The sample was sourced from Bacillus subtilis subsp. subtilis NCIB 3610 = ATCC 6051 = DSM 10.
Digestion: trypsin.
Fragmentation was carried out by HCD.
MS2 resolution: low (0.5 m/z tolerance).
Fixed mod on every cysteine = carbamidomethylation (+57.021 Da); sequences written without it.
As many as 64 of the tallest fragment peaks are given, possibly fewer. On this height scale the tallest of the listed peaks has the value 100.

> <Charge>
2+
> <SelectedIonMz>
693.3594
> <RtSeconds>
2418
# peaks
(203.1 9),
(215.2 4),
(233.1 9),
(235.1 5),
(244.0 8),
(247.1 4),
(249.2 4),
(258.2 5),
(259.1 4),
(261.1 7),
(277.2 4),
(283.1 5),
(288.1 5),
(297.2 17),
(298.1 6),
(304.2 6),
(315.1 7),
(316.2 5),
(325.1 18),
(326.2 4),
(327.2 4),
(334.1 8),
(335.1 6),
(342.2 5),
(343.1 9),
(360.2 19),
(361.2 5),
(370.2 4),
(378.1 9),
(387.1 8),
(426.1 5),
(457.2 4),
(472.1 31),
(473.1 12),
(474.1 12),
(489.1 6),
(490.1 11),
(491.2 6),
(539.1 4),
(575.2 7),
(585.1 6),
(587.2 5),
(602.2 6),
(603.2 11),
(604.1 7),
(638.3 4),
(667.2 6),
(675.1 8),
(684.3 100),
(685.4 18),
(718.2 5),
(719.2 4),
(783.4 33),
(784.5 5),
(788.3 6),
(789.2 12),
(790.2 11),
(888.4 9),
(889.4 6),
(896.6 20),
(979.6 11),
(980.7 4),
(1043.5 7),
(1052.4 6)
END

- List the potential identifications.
  EGGVM(ox)IVPLSPDR
Match confidence: confident, 99%
Other candidates: none

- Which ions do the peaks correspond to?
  {"y7+": 783.4, "b5-H2O+": 472.1, "y8+": 896.6, "b4-H2O+": 325.1, "b5-H2O+ isotope": 473.1, "y4+": 474.1, "b5+": 490.1, "b6+": 603.2, "b4+": 343.1, "y3+": 387.1, "b3+": 244.0, "a6+": 575.2, "a4+": 315.1, "y9+": 1043.5, "y6-NH3+": 667.2, "b6-H2O+": 585.1, "y5+": 587.2, "y7+ isotope": 784.5, "y3-NH3+": 370.2, "y4-NH3+": 457.2}

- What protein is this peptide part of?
  Uncharacterized aromatic compound monooxygenase YhjG (yhjG, O07561), residues 203 to 215.

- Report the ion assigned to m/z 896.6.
  For m/z 896.6, the assignment is y8+: the last 8 residues (IVPLSPDR), charge 1+.

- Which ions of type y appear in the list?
  y3, y4, y5, y7, y8 and y9.

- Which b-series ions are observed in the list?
  b3, b4, b5 and b6.